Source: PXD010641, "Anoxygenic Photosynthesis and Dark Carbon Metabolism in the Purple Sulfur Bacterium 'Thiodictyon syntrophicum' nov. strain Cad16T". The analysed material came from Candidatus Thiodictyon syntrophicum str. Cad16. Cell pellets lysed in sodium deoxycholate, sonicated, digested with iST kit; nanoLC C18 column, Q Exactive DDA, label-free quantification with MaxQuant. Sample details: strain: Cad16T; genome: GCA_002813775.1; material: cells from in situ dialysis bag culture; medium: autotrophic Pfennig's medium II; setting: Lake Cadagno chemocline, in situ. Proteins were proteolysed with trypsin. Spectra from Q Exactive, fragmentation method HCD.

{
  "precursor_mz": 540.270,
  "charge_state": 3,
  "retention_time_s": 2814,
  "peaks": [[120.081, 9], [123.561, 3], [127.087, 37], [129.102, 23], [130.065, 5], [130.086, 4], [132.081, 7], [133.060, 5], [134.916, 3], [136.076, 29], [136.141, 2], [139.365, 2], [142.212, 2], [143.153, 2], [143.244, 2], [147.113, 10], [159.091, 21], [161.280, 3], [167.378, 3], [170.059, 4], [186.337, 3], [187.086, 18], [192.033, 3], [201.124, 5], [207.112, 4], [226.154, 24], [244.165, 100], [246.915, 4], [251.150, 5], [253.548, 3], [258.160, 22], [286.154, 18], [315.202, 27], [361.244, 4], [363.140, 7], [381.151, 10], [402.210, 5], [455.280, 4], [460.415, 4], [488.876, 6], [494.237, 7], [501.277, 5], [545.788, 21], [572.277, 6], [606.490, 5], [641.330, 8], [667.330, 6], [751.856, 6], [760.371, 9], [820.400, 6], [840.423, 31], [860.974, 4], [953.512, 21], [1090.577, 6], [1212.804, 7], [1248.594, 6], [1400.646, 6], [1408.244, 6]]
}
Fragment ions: 129.102 y(1)-H2O | 130.086 y(1)-NH3 | 136.076 immonium Y | 147.113 y(1) | 159.091 immonium W | 226.154 y(2)-H2O | 244.165 y(2) | 251.150 internal HL | 258.160 a(2) | 286.154 b(2) | 315.202 y(3) | 363.140 internal NEH-H2O | 381.151 internal NEH | 494.237 internal NEHL | 545.788 y(9) 2+ | 641.330 y(5) | 667.330 y(11) 2+ | 751.856 y(12)-NH3 2+ | 760.371 y(12) 2+ | 840.423 y(7) | 953.512 y(8)
Best candidate: VWNEHLAQYYAPK, confident
Modified residues: none; Theoretical neutral mass: 1617.7940 Da; Cleavages seen: 9 of 12; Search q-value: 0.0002; Species: Candidatus Thiodictyon; Measured neutral mass: 1617.788 Da